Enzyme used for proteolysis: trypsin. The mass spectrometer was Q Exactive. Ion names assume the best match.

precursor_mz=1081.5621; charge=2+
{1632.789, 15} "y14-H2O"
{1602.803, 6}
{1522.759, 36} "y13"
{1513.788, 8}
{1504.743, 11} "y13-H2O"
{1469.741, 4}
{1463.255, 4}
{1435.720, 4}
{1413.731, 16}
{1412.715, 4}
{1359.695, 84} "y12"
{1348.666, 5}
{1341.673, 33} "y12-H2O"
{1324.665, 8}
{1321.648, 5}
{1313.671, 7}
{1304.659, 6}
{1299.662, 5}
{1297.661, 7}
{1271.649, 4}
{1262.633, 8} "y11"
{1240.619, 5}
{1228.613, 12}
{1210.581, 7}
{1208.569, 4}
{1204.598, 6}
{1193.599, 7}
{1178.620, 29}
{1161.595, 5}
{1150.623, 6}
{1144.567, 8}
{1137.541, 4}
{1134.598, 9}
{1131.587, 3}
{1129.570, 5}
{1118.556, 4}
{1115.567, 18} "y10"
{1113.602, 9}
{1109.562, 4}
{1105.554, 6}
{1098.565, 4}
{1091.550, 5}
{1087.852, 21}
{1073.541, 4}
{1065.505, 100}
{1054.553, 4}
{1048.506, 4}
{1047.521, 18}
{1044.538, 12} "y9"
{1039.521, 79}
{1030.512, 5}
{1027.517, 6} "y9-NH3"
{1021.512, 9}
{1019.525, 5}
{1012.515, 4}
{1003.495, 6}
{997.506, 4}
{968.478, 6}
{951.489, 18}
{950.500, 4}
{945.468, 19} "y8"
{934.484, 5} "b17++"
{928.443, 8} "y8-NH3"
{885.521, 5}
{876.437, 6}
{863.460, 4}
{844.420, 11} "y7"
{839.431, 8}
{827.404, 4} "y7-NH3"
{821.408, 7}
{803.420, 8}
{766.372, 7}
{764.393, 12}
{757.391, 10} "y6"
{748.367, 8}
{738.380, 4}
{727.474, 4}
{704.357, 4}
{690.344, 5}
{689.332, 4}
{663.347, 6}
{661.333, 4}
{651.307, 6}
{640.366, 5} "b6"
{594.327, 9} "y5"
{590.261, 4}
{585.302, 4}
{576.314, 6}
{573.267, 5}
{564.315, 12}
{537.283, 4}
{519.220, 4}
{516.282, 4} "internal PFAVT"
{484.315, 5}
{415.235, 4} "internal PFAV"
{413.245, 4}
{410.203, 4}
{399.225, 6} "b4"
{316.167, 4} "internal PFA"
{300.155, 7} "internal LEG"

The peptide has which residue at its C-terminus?
The residue is tyrosine (Y).

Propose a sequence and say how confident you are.
VLEGLQYPFAVTSYGKNLY
ID confidence: high, 99%
Close rivals: none

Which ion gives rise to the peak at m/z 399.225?
m/z 399.225, ion b4, the first 4 residues (VLEG), charge 1+.

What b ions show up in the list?
b4, b6 and b17.